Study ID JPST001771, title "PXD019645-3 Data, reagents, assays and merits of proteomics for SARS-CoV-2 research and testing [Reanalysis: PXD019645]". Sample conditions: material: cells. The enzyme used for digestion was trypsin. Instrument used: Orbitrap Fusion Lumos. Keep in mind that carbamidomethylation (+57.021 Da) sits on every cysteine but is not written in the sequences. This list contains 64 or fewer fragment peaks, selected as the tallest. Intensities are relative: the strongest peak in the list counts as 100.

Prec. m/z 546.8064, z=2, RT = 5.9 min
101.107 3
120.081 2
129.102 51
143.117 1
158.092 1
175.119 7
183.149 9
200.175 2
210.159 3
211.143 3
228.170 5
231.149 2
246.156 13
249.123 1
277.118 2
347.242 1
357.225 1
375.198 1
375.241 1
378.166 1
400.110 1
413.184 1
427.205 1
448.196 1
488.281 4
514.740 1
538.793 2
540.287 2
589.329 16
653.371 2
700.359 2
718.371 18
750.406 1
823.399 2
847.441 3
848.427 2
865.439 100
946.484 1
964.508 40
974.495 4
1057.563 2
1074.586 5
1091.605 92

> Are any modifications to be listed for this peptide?
No modifications to list.

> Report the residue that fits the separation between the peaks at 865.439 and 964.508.
Gap 99.069: valine (V), residue mass 99.068.

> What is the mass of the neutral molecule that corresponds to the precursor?
The value is 1091.598 Da, the product of (m/z − 1.00728) and 2.

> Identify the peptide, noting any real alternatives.
KVFETLEAR
Certainty: 0.99
Close rivals: none

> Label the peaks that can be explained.
175.119,y1
246.156,y2
375.198,y3
488.281,y4
589.329,y5
718.371,y6
865.439,y7
964.508,y8
228.170,b2
375.241,b3
158.092,y1-NH3
700.359,y6-H2O
210.159,b2-H2O
211.143,b2-NH3
357.225,b3-H2O
101.107,a1
200.175,a2
347.242,a3
249.123,int. FE-CO
277.118,int. FE
378.166,int. FET
120.081,imm. F

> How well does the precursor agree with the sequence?
With a calculated m/z of 546.8060, the error comes to +0.7 ppm.

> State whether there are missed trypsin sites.
Cleavage did not occur after K1; the total is 1.